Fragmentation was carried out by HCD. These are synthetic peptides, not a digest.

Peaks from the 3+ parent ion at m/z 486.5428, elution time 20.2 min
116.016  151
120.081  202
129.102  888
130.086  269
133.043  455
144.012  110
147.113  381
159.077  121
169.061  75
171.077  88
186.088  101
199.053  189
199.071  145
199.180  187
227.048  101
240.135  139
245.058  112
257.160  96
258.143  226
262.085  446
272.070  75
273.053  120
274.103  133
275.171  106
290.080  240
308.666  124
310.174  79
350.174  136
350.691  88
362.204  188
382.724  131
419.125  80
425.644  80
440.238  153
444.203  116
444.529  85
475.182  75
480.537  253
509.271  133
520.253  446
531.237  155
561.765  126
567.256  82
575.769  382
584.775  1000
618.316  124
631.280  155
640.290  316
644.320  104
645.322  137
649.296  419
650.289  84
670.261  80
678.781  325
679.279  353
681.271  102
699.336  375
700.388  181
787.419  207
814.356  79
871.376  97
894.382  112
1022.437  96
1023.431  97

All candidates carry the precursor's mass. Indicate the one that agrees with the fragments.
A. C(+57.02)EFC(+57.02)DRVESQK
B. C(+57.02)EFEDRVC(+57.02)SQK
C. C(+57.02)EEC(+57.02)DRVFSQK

Candidate C: C(+57.02)EEC(+57.02)DRVFSQK.

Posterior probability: 0.99
Fragment annotation: y9++ 584.775, y1-H2O 129.102, a1 133.043, a2 262.085, y8++ 520.253, y10++ 649.296, y9-H2O++ 575.769, y1 147.113, y10-H2O++ 640.290, y1-NH3 130.086, precursor-H2O+++ 480.537, b2 290.080, y2-NH3 258.143, Imm-F 120.081, y3 362.204, internal-C(+57.02)DRV 531.237, y7++ 440.238, y4 509.271, y6++ 382.724, y2 275.171, y2-H2O 257.160, b3 419.125, b6++ 425.644, b2-H2O 272.070, b7++ 475.182